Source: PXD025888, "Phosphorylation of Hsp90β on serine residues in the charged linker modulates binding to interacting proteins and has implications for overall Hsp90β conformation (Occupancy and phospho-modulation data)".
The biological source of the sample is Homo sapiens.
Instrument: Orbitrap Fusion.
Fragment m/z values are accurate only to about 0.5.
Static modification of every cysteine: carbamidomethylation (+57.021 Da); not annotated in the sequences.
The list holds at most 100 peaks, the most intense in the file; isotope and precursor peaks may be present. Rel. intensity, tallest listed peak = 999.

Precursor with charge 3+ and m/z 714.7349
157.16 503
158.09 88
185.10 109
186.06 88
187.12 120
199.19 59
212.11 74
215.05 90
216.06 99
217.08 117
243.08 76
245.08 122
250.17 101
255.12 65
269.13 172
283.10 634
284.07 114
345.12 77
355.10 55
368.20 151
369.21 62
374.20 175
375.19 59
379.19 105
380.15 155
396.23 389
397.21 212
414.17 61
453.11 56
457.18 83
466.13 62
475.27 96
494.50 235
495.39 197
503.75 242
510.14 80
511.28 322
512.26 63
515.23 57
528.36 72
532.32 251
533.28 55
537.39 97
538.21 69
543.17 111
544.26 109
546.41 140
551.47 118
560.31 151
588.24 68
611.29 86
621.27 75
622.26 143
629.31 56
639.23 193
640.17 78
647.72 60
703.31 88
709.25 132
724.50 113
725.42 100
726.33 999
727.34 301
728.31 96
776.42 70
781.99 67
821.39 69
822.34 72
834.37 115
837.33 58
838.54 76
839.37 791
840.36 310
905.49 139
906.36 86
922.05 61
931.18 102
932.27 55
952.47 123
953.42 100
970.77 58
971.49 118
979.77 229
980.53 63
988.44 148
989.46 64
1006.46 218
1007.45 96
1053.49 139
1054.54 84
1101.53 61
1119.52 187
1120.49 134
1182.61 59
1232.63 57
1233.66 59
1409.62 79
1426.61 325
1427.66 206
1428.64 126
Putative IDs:
- ALPGQLK[Label:13C(6)15N(2)]PFETLLSQNQGGK[Label:13C(6)15N(2)] | very strong, 99%
Monoisotopic mass: 2141.1816 Da
Error: +0.6 ppm
Share of listed intensity explained: 44%
Bond coverage: 15 of 19
Taxon: Homo sapiens
Precursor neutral mass: 2141.183 Da
Assignments: 157.16 (a2); 185.10 (b2); 199.19 (y4^2); 212.11 (y2); 269.13 (y3); 379.19 (y4-H2O); 380.15 (y4-NH3); 397.21 (y4); 511.28 (y5); 512.26 (y5 iso1); 622.26 (y6-NH3); 639.23 (y6); 640.17 (y6 iso1); 726.33 (y7); 727.34 (y7 iso1); 781.99 (y14^2); 821.39 (y8-H2O); 822.34 (y8-NH3); 838.54 (y15^2); 839.37 (y8); 840.36 (y8 iso1); 922.05 (y17-H2O^2); 931.18 (y17^2); 952.47 (y9); 979.77 (y18^2); 1053.49 (y10); 1054.54 (y10 iso1); 1182.61 (y11); 1426.61 (y13); 1427.66 (y13 iso1)